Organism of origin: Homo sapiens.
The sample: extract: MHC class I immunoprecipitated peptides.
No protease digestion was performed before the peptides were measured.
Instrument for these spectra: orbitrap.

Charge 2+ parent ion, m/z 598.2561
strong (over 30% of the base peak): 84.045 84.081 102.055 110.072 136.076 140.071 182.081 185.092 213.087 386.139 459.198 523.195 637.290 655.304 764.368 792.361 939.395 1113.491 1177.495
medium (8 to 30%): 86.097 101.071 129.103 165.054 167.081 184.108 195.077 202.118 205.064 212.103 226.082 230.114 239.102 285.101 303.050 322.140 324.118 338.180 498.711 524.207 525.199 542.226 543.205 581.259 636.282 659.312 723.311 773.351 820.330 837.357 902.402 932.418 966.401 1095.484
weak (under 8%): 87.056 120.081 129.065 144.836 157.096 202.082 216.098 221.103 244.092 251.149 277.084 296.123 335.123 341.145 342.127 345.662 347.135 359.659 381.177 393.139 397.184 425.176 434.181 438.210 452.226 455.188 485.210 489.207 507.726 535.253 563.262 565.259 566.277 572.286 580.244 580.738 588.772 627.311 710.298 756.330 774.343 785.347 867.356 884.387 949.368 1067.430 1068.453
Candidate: QTENSLHM(+15.99)GY
ID confidence: firm, 99%
Modifications: oxidation on M8 | Chemical formula: C49H74N14O19S | Precursor mass error: +0.1 ppm | Cleavages seen: 8 of 9 | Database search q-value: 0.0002 | Protein: Krev interaction trapped protein 1 (KRIT1, O00522) | Protein positions: 201-210 | Observed mass: 1194.498 Da
Ions assigned: {"792.361": "b7-H2O", "110.072": "imm H", "523.195": "y4", "102.055": "imm E", "136.076": "imm Y", "84.045": "imm E-H2O", "655.304": "b6-H2O", "459.198": "y4-CH4SO", "213.087": "b2-NH3", "386.139": "y3", "939.395": "b8-H2O", "182.081": "y1", "723.311": "y6", "101.071": "a1", "659.312": "y6-CH4SO", "212.103": "b2-H2O", "837.357": "y7", "285.101": "internal HM(+15.99)", "636.282": "y5", "542.226": "b5-H2O", "820.330": "y7-NH3", "239.102": "y2", "902.402": "y8-CH4SO", "86.097": "imm L/I", "205.064": "internal M(+15.99)G", "322.140": "y3-CH4SO", "230.114": "b2", "338.180": "internal SLH", "543.205": "b5-NH3", "498.711": "b9-H2O++", "966.401": "y8", "226.082": "internal EN-H2O", "202.118": "a2", "342.127": "b3-NH3", "251.149": "internal LH", "452.226": "internal NSLH", "341.145": "b3-H2O", "455.188": "b4-H2O", "202.082": "internal NS", "572.286": "y5-CH4SO", "949.368": "y8-NH3", "87.056": "imm N", "216.098": "internal EN-CO", "244.092": "internal EN"}